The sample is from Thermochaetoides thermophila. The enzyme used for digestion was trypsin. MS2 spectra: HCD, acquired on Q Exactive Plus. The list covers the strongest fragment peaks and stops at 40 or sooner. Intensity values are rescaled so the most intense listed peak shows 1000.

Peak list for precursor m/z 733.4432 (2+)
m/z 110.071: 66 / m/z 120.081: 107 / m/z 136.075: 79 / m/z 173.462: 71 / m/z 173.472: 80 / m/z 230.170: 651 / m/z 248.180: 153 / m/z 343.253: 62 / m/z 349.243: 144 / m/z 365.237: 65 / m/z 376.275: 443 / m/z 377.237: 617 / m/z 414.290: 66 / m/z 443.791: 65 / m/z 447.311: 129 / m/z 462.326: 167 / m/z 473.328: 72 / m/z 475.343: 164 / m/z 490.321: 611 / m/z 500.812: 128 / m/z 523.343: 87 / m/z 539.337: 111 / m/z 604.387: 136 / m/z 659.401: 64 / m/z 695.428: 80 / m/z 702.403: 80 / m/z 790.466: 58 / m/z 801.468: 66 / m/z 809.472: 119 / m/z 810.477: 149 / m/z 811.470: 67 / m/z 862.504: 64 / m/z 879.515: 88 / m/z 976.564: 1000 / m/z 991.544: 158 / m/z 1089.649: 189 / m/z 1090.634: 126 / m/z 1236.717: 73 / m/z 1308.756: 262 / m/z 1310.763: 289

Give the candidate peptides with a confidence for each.
[TMT6plex]-FLPFQEVK[TMT6plex] (99%)

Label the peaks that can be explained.
376.28 is y1; 475.34 is y2; 604.39 is y3; 879.52 is y5; 976.56 is y6; 1089.65 is y7; 377.24 is b1; 490.32 is b2; 862.50 is b5; 991.54 is b6; 349.24 is a1; 462.33 is a2; 120.08 is imm(F); 230.17 is tag ion

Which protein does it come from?
DNA replication licensing factor MCM7 (MCM7, G0SCH4, Chaetomium thermophilum), residues 287 to 294.

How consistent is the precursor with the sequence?
Theoretical m/z = 733.4446, thus error = -1.9 ppm.